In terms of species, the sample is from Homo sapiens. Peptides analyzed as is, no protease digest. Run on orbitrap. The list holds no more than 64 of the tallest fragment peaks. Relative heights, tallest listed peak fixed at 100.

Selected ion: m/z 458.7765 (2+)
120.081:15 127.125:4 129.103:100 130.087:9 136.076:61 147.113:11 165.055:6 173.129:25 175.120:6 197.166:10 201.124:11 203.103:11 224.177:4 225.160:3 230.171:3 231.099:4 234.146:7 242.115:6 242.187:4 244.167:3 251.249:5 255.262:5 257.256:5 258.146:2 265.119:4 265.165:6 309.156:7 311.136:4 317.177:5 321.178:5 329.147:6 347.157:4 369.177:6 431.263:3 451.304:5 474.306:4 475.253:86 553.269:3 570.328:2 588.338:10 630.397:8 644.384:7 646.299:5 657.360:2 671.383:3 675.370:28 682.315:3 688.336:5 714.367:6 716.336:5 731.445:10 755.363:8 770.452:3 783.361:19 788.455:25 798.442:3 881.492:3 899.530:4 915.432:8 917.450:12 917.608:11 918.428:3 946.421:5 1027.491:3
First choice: KLSLPGSSK, probability 99%
Theoretical neutral mass: 915.5389 Da; Precursor mass error: -0.5 ppm; Intensity explained: 46%; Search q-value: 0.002; Protein match: E3 ubiquitin-protein ligase TRIP12 (TRIP12, Q14669); Organism: Homo sapiens; Residues whose order the peaks leave open: P5-G6
Identified fragments: [(129.103, "y(1)-H2O+"), (130.087, "y(1)-NH3+"), (147.113, "y(1)+"), (224.177, "b(2)-H2O+"), (225.160, "b(2)-NH3+"), (234.146, "y(2)+"), (242.115, "internal-PGS"), (242.187, "b(2)+"), (321.178, "y(3)+"), (329.147, "internal-PGSS"), (475.253, "y(5)+"), (570.328, "y(6)-H2O+"), (588.338, "y(6)+"), (657.360, "y(7)-H2O+"), (675.370, "y(7)+"), (788.455, "y(8)+")]